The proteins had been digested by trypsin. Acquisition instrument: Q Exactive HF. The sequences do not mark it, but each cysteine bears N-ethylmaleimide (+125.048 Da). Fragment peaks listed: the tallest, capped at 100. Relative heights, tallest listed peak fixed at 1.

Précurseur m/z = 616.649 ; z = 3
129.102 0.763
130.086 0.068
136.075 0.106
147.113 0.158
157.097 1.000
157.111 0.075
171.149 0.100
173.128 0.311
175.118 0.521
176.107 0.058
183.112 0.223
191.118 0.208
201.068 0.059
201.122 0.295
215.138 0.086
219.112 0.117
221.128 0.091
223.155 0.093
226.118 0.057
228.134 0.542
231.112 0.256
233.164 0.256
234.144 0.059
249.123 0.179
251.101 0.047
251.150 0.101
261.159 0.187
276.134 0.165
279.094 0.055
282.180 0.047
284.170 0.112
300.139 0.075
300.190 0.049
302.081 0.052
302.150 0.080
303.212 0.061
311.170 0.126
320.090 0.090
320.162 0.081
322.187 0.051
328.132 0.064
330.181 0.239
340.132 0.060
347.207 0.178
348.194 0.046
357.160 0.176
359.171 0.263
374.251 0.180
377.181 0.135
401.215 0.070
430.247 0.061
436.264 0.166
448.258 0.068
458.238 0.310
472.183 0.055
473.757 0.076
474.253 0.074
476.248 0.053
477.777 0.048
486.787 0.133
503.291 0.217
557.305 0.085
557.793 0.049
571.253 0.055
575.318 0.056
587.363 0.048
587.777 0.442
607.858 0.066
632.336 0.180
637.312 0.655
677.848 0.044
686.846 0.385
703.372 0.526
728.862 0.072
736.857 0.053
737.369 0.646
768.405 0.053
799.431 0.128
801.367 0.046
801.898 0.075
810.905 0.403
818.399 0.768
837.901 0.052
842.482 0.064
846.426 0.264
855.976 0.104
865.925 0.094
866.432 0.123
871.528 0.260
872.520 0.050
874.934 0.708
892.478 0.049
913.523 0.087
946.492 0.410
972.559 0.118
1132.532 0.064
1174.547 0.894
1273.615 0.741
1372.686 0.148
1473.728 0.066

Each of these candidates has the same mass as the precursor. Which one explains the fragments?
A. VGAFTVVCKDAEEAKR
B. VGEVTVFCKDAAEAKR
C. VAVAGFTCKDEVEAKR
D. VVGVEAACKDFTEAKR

Answer: A
The b and y ion matches total 23 for A, 7 for B, 6 for C and 6 for D.

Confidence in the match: high
What each peak is: 129.102 a2, 157.097 b2, 173.128 internal TV-CO, 175.118 y1, 183.112 internal TV-H2O, 191.118 internal AF-CO, 201.122 internal TV, 219.112 internal AF, 221.128 internal FT-CO, 228.134 b3, 231.112 internal FT-H2O, 249.123 internal FT, 276.134 internal GAF, 282.180 internal TVV-H2O, 300.139 internal VC-CO, 300.190 internal TVV, 302.150 internal AFT-H2O, 303.212 y2, 320.162 internal AFT, 328.132 internal VC, 330.181 internal FTV-H2O, 348.194 internal FTV, 357.160 internal CK, 374.251 y3, 377.181 internal GAFT, 448.258 a5, 458.238 b5-H2O, 472.183 internal CKD, 476.248 b5, 503.291 y4, 557.305 b6-H2O, 571.253 internal VCKD, 575.318 b6, 587.777 y9(2+), 632.336 y5, 637.312 y10(2+), 677.848 y11-H2O(2+), 686.846 y11(2+), 703.372 y6, 728.862 y12-NH3(2+), 737.369 y12(2+), 801.367 y7-NH3, 801.898 y13-H2O(2+), 810.905 y13(2+), 818.399 y7, 837.901 y14-NH3(2+), 846.426 y14(2+), 865.925 y15-H2O(2+), 866.432 y15-H2O(2+) isotope, 874.934 y15(2+), 946.492 y8, 1174.547 y9, 1273.615 y10, 1372.686 y11, 1473.728 y12